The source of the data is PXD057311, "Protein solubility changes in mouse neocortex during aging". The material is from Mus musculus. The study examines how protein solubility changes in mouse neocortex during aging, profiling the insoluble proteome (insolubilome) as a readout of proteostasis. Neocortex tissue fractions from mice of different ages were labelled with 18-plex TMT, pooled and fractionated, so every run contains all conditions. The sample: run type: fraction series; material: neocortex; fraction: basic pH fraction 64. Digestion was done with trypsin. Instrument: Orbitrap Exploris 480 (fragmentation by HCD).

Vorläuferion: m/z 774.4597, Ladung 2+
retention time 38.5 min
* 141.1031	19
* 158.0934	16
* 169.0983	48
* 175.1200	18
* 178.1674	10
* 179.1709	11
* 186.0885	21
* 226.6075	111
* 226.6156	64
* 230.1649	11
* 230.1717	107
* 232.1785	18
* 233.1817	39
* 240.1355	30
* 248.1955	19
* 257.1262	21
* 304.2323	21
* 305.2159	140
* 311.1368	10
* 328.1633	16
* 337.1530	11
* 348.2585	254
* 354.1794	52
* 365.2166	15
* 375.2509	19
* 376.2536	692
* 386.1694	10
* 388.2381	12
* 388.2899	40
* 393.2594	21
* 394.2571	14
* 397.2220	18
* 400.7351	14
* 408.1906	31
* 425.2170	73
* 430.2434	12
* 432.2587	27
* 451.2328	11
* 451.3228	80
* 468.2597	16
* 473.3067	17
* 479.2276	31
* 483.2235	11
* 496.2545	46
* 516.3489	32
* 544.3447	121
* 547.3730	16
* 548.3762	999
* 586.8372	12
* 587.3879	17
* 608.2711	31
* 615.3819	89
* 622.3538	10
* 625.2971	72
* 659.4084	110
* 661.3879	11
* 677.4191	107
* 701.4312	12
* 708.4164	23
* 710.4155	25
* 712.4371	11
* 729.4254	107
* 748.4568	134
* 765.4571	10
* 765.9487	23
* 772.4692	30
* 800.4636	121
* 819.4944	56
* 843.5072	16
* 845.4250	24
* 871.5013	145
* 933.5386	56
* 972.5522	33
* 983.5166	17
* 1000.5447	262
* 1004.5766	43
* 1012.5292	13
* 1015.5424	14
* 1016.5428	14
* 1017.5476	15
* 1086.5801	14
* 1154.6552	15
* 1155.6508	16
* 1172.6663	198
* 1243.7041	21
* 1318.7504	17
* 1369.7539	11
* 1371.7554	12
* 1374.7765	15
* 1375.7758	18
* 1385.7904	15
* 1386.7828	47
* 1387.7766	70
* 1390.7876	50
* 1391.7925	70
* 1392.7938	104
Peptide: [TMTpro]-APAANAAEPK[TMTpro] [99%]
Modified residues: a TMTpro tag on the N-terminus and a TMTpro tag on K10
Chemical formula: C56[13C]14H116N14[15N]4O20
Calculated monoisotopic mass: 1546.8964 Da
Bonds covered: 9 of 9
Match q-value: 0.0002
Species: Mus musculus
Observed mass: 1546.905 Da
Residues whose order the peaks leave open: none
Assigned peaks:
451.3228  y1
548.3762  y2
677.4191  y3
748.4568  y4
819.4944  y5
933.5386  y6
1004.5766  y7
1172.6663  y9
586.8372  y9^2
376.2536  b1
473.3067  b2
544.3447  b3
615.3819  b4
729.4254  b5
800.4636  b6
871.5013  b7
1000.5447  b8
659.4084  y3-H2O
1154.6552  y9-H2O
983.5166  b8-NH3
348.2585  a1
516.3489  a3
587.3879  a4
701.4312  a5
772.4692  a6
843.5072  a7
972.5522  a8
765.4571  precursor-H2O^2
765.9487  precursor-NH3^2
141.1031  internal PA-CO
158.0934  internal AN-CO
169.0983  internal PA
186.0885  internal AN
240.1355  internal PAA
257.1262  internal AAN
328.1633  internal AANA
354.1794  internal PAAN
386.1694  internal NAAE
425.2170  internal PAANA
496.2545  internal PAANAA
305.2159  intact tag
1155.6508  y9-H2O M+1